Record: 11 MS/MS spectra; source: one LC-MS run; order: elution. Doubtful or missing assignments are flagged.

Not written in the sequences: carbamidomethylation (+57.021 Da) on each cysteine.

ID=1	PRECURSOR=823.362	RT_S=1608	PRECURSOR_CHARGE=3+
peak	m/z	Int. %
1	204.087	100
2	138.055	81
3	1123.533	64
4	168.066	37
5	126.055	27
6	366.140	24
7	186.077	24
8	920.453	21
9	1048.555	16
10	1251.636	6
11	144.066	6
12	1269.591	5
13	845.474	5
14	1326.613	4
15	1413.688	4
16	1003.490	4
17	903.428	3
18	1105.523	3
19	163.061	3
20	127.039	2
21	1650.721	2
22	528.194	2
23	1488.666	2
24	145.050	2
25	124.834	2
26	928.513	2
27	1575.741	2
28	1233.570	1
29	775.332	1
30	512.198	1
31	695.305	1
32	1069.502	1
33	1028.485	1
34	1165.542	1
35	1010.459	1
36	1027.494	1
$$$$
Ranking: unknown

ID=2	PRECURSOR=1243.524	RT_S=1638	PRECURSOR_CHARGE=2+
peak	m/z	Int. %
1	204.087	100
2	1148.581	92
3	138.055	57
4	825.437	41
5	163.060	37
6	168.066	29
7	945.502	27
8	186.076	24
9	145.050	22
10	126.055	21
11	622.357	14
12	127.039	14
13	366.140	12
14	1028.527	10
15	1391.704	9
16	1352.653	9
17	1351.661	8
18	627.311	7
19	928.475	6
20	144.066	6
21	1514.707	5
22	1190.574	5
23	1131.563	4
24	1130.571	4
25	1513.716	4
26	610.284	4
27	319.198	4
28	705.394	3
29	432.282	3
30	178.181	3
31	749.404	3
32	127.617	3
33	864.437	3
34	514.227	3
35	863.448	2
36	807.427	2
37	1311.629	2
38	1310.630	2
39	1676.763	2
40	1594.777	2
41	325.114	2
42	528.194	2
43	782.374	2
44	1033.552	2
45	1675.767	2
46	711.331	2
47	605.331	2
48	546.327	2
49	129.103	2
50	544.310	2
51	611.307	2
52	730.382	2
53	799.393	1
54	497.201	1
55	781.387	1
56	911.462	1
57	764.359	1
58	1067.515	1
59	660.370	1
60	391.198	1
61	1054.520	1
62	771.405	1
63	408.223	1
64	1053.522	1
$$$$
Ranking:
- DAVNN(HexNAc2Hex7)ITAK: 90%
Calculated mass: 2485.0212 Da
Bonds covered: 5 of 8
Ions assigned: 129.103 = y1-H2O; 138.055 = HexNAc fragment oxonium; 144.066 = HexNAc fragment oxonium; 168.066 = HexNAc-2H2O oxonium; 186.076 = HexNAc-H2O oxonium; 204.087 = HexNAc oxonium; 319.198 = y3; 366.140 = HexHexNAc oxonium; 432.282 = y4; 497.201 = b5-NH3; 514.227 = b5; 528.194 = Hex2HexNAc oxonium; 546.327 = y5; 610.284 = b6-NH3; 627.311 = b6; 660.370 = y6; 711.331 = b7-NH3; 771.405 = a8; 781.387 = b8-H2O; 782.374 = b8-NH3; 799.393 = b8; 945.502 = Y0; 1148.581 = Y1; 1351.661 = Y2; 1352.653 = Y2 iso1; 1513.716 = Y3; 1514.707 = Y3 iso1; 1675.767 = Y4; 1676.763 = Y4 iso1

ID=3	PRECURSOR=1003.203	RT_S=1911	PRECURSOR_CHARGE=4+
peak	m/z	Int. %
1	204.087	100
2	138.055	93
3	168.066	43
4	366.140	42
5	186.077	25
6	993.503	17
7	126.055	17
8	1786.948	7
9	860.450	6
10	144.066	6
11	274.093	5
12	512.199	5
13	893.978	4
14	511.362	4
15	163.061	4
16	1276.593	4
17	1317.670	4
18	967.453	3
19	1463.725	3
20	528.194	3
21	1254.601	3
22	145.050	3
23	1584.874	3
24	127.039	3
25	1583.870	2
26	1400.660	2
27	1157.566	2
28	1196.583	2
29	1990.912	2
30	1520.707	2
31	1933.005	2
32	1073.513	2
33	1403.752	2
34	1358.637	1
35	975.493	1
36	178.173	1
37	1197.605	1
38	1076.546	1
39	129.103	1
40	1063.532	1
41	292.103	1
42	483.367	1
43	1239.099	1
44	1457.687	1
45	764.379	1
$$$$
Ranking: unidentified

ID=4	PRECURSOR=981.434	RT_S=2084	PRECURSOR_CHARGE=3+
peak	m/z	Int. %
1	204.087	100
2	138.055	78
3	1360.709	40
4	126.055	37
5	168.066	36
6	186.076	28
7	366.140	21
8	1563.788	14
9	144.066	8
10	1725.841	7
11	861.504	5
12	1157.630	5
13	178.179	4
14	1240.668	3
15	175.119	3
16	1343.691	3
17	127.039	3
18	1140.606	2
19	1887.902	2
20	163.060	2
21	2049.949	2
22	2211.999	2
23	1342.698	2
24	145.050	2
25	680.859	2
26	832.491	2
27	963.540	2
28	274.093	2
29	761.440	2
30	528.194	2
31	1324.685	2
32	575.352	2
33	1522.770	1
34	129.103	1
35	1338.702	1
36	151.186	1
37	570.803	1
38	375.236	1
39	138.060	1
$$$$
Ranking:
- NPNGTVTVISR carrying about 1785 Da of N-glycan of unsettled composition: 90%
Ions assigned: 138.055 = HexNAc fragment oxonium; 144.066 = HexNAc fragment oxonium; 168.066 = HexNAc-2H2O oxonium; 175.119 = y1; 186.076 = HexNAc-H2O oxonium; 204.087 = HexNAc oxonium; 366.140 = HexHexNAc oxonium; 375.236 = y3; 528.194 = Hex2HexNAc oxonium; 575.352 = y5; 680.859 = Y1^2+; 832.491 = y8; 1157.630 = Y0; 1360.709 = Y1; 1563.788 = Y2; 1725.841 = Y3; 1887.902 = Y4; 2049.949 = Y5

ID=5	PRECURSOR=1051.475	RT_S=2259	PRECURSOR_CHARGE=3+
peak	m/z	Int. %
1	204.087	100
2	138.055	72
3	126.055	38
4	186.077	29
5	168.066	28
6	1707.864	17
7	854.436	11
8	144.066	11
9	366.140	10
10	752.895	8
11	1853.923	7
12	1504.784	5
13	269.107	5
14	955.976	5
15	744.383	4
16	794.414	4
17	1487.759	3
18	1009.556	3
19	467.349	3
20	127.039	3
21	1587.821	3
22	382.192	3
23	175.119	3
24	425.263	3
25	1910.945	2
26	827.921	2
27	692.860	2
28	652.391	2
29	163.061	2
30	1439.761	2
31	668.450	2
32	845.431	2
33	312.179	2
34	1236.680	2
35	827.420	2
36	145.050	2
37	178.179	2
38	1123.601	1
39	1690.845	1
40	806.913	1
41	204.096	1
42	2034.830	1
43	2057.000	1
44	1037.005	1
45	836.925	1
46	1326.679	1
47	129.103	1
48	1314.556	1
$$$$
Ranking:
- MHIN(HexNAc5Hex3Fuc1)GSNVQVLHR: 90%
Calculated mass: 3151.3861 Da
Bonds covered: 7 of 12
Ions assigned: 138.055 = HexNAc fragment oxonium; 144.066 = HexNAc fragment oxonium; 168.066 = HexNAc-2H2O oxonium; 175.119 = y1; 186.077 = HexNAc-H2O oxonium; 204.087 = HexNAc oxonium; 269.107 = b2; 312.179 = y2; 366.140 = HexHexNAc oxonium; 382.192 = b3; 425.263 = y3; 652.391 = y5; 752.895 = Y0^2+; 854.436 = Y1^2+; 955.976 = Y2^2+; 1009.556 = y9; 1037.005 = Y3^2+; 1123.601 = y10; 1236.680 = y11; 1504.784 = Y0; 1707.864 = Y1; 1853.923 = Y1+Fuc; 1910.945 = Y2; 2057.000 = Y2+Fuc

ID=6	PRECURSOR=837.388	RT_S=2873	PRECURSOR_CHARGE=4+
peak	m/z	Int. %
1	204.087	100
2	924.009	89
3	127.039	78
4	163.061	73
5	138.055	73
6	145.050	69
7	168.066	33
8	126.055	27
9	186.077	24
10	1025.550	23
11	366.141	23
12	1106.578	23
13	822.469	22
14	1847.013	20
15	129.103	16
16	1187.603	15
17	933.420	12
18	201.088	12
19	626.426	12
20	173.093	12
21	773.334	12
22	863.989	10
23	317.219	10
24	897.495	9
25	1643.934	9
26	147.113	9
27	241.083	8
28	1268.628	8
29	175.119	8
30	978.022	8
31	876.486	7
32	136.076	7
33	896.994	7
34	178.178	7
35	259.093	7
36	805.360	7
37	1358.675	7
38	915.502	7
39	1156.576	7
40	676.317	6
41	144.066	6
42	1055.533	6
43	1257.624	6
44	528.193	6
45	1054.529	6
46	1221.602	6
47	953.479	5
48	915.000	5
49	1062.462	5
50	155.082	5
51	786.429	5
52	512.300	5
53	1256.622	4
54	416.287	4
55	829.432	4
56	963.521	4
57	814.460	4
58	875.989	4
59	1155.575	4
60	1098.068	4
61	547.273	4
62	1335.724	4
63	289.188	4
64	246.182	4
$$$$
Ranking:
- KFHVN(HexNAc2Hex8)YTQPLVAVK: 90%
Calculated mass: 3345.5008 Da
Bonds covered: 6 of 13
Ions assigned: 129.103 = y1-H2O; 136.076 = imm Y; 138.055 = HexNAc fragment oxonium; 144.066 = HexNAc fragment oxonium; 147.113 = y1; 168.066 = HexNAc-2H2O oxonium; 186.077 = HexNAc-H2O oxonium; 204.087 = HexNAc oxonium; 246.182 = y2; 317.219 = y3; 366.141 = HexHexNAc oxonium; 416.287 = y4; 512.300 = b4; 528.193 = Hex2HexNAc oxonium; 626.426 = y6; 822.469 = Y0^2+; 924.009 = Y1^2+; 1025.550 = Y2^2+; 1106.578 = Y3^2+; 1187.603 = Y4^2+; 1268.628 = Y5^2+; 1643.934 = Y0; 1847.013 = Y1

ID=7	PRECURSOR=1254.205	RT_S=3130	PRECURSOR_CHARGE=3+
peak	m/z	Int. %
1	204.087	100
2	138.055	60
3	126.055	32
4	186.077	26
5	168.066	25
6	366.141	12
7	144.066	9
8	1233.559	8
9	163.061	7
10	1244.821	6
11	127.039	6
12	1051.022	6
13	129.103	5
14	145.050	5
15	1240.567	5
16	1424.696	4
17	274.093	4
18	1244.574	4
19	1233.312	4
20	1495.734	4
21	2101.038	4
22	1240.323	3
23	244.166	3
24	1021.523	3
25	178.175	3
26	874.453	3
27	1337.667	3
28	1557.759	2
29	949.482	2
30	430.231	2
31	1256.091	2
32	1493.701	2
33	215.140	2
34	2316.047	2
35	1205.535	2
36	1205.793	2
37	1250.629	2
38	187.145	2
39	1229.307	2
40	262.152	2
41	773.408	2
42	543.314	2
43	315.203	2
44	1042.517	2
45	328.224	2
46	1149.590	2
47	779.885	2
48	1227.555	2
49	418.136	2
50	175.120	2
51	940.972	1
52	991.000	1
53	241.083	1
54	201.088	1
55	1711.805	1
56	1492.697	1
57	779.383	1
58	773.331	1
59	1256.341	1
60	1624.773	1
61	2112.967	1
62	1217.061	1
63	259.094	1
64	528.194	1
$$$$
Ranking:
- GTNESEASSTQFTTEIDAPK, glycosylated (about 1648 Da of glycan, composition uncertain): 90%
Ions assigned: 129.103 = y1-H2O; 138.055 = HexNAc fragment oxonium; 144.066 = HexNAc fragment oxonium; 168.066 = HexNAc-2H2O oxonium; 186.077 = HexNAc-H2O oxonium; 201.088 = int(EA); 204.087 = HexNAc oxonium; 244.166 = y2; 315.203 = y3; 366.141 = HexHexNAc oxonium; 430.231 = y4; 528.194 = Hex2HexNAc oxonium; 543.314 = y5; 773.408 = y7; 874.453 = y8; 1021.523 = y9; 1149.590 = y10; 1250.629 = y11; 1337.667 = y12; 1424.696 = y13; 1495.734 = y14; 1624.773 = y15; 1711.805 = y16; 2112.967 = Y0; 2316.047 = Y1

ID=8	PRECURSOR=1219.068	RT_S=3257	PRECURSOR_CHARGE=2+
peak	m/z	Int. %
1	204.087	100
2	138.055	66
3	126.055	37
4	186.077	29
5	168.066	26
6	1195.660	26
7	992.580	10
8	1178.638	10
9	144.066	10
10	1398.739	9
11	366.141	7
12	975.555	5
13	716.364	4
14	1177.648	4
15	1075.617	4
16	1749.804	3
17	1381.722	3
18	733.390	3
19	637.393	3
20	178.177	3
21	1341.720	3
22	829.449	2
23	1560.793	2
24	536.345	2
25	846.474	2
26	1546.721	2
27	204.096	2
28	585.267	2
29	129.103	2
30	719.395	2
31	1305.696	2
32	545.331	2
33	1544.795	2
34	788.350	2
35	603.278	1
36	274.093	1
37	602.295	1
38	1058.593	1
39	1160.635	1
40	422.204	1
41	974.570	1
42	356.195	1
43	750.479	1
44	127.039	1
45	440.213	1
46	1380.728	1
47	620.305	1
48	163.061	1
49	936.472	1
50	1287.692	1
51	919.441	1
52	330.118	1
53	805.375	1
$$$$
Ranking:
- QN(HexNAc4Hex3Fuc1)ITYLLK: 90%
Calculated mass: 2436.1041 Da
Bonds covered: 6 of 7
Ions assigned: 129.103 = y1-H2O; 138.055 = HexNAc fragment oxonium; 144.066 = HexNAc fragment oxonium; 168.066 = HexNAc-2H2O oxonium; 186.077 = HexNAc-H2O oxonium; 204.087 = HexNAc oxonium; 356.195 = b3; 366.141 = HexHexNAc oxonium; 440.213 = b4-NH3; 536.345 = y4; 602.295 = b5-H2O; 603.278 = b5-NH3; 620.305 = b5; 637.393 = y5; 716.364 = b6-NH3; 733.390 = b6; 750.479 = y6; 829.449 = b7-NH3; 846.474 = b7; 992.580 = Y0; 1195.660 = Y1; 1341.720 = Y1+Fuc; 1398.739 = Y2; 1544.795 = Y2+Fuc; 1560.793 = Y3

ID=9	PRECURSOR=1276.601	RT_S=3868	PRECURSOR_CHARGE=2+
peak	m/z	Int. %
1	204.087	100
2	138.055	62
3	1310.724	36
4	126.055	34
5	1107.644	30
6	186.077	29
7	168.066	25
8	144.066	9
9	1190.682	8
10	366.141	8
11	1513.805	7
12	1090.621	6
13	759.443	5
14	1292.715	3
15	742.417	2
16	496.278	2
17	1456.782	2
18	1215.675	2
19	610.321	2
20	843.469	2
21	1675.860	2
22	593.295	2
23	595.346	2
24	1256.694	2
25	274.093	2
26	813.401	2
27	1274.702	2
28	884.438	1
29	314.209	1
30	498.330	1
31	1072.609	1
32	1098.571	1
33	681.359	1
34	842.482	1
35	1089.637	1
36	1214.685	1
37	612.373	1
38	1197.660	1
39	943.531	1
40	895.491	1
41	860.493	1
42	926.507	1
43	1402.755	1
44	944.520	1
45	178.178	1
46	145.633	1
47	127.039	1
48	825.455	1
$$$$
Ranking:
- VLTLANFTTK, glycosylated (about 1445 Da of glycan, composition uncertain): 90%
Ions assigned: 138.055 = HexNAc fragment oxonium; 144.066 = HexNAc fragment oxonium; 168.066 = HexNAc-2H2O oxonium; 186.077 = HexNAc-H2O oxonium; 204.087 = HexNAc oxonium; 314.209 = b3; 366.141 = HexHexNAc oxonium; 496.278 = y4; 498.330 = b5; 593.295 = y5-NH3; 595.346 = b6-NH3; 610.321 = y5; 612.373 = b6; 681.359 = y6; 742.417 = b7-NH3; 759.443 = b7; 842.482 = b8-H2O; 843.469 = b8-NH3; 860.493 = b8; 895.491 = y8; 943.531 = b9-H2O; 944.520 = b9-NH3; 1107.644 = Y0; 1310.724 = Y1; 1456.782 = Y1+Fuc; 1513.805 = Y2; 1675.860 = Y3

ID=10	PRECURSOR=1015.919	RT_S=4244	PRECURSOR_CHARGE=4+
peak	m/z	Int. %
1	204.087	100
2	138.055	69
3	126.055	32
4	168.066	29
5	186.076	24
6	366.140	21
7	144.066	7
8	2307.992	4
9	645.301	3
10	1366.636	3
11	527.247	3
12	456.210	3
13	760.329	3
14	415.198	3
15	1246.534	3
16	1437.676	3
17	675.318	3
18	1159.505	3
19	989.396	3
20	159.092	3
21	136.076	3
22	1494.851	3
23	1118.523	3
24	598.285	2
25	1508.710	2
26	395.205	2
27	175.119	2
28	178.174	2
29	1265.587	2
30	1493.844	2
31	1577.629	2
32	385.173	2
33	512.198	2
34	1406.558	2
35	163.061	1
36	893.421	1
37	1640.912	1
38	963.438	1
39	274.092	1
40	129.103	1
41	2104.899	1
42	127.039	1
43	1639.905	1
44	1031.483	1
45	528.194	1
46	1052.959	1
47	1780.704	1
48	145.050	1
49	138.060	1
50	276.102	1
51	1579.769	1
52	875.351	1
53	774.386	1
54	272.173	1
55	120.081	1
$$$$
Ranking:
- LDWLGNCSGLNDDSYGYR, glycosylated (about 1956 Da of glycan, composition uncertain): 90%
Ions assigned: 136.076 = imm Y; 138.055 = HexNAc fragment oxonium; 144.066 = HexNAc fragment oxonium; 159.092 = imm W; 168.066 = HexNAc-2H2O oxonium; 175.119 = y1; 186.076 = HexNAc-H2O oxonium; 204.087 = HexNAc oxonium; 366.140 = HexHexNAc oxonium; 395.205 = y3; 415.198 = b3; 512.198 = HexHexNAcFuc oxonium; 528.194 = Hex2HexNAc oxonium; 645.301 = y5; 760.329 = y6; 875.351 = y7; 989.396 = y8; 1052.959 = Y0^2+; 1159.505 = y10; 1246.534 = y11; 1406.558 = y12; 1577.629 = y14; 2104.899 = Y0; 2307.992 = Y1

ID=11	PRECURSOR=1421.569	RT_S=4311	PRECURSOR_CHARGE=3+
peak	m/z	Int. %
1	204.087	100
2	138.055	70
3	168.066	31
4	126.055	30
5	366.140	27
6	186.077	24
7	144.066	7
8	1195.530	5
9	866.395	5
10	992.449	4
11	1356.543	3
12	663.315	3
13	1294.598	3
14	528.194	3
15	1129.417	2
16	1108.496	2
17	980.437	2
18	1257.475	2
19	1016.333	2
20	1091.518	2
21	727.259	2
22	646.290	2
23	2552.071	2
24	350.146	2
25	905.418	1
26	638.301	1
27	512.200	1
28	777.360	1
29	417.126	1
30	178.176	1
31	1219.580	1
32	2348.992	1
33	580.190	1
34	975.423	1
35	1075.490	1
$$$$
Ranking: unknown

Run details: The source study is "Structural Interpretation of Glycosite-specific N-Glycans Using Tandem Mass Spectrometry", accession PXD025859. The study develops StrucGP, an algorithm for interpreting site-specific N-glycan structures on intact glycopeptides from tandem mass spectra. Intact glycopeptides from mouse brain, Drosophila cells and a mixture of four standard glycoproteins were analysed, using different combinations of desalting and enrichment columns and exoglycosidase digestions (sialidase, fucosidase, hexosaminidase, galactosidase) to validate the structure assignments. Conditions of this sample: organism: Mus musculus; material: brain; treatment: untreated; extract: MAX glycopeptide enrichment. Cleavage enzyme: trypsin. Fragmentation was carried out by HCD, with Orbitrap Fusion Lumos as the instrument.